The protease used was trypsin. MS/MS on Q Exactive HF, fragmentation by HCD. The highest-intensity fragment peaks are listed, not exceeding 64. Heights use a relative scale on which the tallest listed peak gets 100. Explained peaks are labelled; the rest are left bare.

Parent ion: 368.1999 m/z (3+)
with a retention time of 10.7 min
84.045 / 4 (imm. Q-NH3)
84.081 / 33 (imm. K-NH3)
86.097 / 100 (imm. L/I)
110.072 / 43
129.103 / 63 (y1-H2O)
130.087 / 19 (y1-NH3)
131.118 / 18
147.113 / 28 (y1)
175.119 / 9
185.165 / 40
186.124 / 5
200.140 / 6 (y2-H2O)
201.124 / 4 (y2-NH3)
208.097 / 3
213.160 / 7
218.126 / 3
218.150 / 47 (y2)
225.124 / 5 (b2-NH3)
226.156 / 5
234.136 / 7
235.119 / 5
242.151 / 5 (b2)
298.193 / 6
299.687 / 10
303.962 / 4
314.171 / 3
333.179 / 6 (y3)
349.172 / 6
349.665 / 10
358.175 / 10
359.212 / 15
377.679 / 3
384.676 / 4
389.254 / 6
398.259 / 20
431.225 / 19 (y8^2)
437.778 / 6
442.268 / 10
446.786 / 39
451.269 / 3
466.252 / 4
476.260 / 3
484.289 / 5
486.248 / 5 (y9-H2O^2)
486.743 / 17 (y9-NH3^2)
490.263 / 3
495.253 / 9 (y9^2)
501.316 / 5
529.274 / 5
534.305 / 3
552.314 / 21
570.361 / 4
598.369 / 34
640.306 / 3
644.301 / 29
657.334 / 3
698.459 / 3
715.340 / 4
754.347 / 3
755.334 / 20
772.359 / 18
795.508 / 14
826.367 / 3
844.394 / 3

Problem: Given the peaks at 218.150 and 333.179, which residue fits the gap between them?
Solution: Delta = 115.029; match: aspartate (D) (residue mass 115.027).

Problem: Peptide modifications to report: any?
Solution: Nope.

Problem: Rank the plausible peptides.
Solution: LQGTRVDDAK, 0.99
Likely co-fragmented peptide: VIPPKKPPTK, charge 3, m/z 368.91; its peaks: 213.160 b2; 442.268 y4; 570.361 y5; 698.459 y6; 795.508 y7